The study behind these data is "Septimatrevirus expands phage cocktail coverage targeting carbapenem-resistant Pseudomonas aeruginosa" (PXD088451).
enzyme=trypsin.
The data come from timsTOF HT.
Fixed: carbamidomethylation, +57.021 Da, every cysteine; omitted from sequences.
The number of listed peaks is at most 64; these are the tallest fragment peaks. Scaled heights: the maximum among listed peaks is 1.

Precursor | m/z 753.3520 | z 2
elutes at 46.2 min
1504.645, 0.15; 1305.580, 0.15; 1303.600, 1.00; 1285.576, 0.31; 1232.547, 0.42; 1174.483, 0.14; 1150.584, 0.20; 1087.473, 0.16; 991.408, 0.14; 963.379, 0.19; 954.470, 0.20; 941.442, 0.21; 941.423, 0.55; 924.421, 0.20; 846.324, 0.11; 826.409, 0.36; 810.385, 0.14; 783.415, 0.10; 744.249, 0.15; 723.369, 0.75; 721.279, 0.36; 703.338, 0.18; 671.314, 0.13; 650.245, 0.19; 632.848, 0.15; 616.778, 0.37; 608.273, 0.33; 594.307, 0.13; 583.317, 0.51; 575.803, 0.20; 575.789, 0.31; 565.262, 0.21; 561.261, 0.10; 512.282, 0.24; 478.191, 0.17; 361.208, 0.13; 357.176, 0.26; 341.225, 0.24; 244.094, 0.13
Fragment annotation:
565.26,y5
341.23,b3
512.28,b5
583.32,b6
826.41,b8
941.42,b9
1232.55,b11
1303.60,b12
924.42,b9-NH3
1087.47,b10-NH3
1285.58,b12-H2O
244.09,int(DQ)
478.19,int(DYQA)
Call: IQVGNADQDYQAPS (confident)
Theoretical neutral mass: 1504.6794 Da | Precursor error: +6.7 ppm | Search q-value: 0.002 | Measured neutral mass: 1504.689 Da | Cleavage: one end was not made by the enzyme